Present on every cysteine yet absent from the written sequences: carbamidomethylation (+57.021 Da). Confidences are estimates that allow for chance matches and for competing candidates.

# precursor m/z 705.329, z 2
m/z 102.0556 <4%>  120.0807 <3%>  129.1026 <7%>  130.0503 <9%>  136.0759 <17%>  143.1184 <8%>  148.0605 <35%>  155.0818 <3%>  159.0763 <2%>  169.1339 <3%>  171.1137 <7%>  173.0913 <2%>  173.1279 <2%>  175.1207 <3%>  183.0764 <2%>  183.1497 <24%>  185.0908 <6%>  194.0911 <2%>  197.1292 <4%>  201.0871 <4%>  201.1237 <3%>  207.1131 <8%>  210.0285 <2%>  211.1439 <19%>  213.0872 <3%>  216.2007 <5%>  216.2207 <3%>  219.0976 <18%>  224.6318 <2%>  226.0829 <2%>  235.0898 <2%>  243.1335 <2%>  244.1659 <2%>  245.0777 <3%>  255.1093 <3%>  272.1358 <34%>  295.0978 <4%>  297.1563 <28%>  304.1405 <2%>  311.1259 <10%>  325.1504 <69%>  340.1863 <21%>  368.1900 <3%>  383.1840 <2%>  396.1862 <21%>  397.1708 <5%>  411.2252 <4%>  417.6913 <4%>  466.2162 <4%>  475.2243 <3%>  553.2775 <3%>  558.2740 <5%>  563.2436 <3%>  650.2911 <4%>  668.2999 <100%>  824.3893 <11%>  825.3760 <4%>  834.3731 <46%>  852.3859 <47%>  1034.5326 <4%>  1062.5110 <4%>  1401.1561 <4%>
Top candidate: RDPPSDPSPLEAE
ID confidence: 0.99
Close rivals: none close
Molecular formula: C59H92N16O24; Share of listed intensity explained: 63%; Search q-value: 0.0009; Order taken from the database: R1-D2, P3-S5
Peak assignments:
y1 148.0605
y2 219.0976
y5 558.2740
b2 272.1358
b5 553.2775
b6 668.2999
b7^2 383.1840
b8 852.3859
b9^2 475.2243
b10 1062.5110
y1-18 130.0503
y2-18 201.0871
b2-17 255.1093
b6-18 650.2911
b8-18 834.3731
b8-18^2 417.6913
b9-18^2 466.2162
a8 824.3893
a10 1034.5326
PL-28 internal 183.1497
PS internal 185.0908
PL internal 211.1439
DP internal 213.0872
LE internal 243.1335
PLE internal 340.1863
DPPS internal 397.1708
PLEA internal 411.2252
imm(E) 102.0556

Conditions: The sample under study is from Mus musculus. The proteins were cleaved with trypsin. The data come from Q Exactive HF.